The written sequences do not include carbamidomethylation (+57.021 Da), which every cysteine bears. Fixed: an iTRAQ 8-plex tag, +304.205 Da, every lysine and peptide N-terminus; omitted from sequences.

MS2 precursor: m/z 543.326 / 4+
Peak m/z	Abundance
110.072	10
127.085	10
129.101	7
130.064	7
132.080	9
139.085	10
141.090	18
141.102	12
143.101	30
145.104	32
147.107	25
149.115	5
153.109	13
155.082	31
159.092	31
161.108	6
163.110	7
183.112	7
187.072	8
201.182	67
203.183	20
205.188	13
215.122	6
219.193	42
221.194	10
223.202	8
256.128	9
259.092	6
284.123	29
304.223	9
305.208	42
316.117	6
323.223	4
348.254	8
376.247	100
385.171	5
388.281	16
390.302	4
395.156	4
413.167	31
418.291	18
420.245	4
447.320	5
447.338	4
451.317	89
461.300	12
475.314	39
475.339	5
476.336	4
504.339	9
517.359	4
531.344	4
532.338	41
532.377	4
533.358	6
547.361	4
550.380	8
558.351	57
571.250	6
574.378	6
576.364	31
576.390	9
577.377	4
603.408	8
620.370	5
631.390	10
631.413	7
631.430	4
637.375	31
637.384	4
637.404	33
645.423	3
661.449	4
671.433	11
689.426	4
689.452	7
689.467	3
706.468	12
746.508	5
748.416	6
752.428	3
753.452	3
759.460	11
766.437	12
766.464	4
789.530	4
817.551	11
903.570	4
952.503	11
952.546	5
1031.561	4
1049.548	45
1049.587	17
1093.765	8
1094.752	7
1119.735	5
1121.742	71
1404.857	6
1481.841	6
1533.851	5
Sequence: AVTLKPGEEWK
How sure: very high, 99%
Modified residues: only the fixed ones
Chemical formula: C79[13C]21H164N23[15N]3O26
Theoretical neutral mass: 2169.2926 Da
Explained intensity: 43%
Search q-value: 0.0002
Fragment annotation: 159.092 Imm-W, 284.123 PGE internal, 348.254 a1, 376.247 b1, 413.167 PGEE internal, 447.320 a2, 451.317 y1, 475.314 b2, 558.351 b3-H2O, 576.364 b3, 620.370 y2-NH3, 637.404 y2, 661.449 a4, 671.433 b4-H2O, 689.452 b4, 746.508 VTLK internal, 748.416 y3-H2O, 766.437 y3, 952.503 y5, 1049.548 y6, 1121.742 b5, 1404.857 b8, 1481.841 y7

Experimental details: Species of origin: Arachis hypogaea. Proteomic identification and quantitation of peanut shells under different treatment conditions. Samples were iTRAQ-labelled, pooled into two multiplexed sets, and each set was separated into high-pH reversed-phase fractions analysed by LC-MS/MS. Recorded for this sample: run type: fraction series; material: shell; extract: high-pH reversed-phase peptide fraction; itraq channels: mixed treatment conditions. Digested with trypsin. MS used: TripleTOF 5600.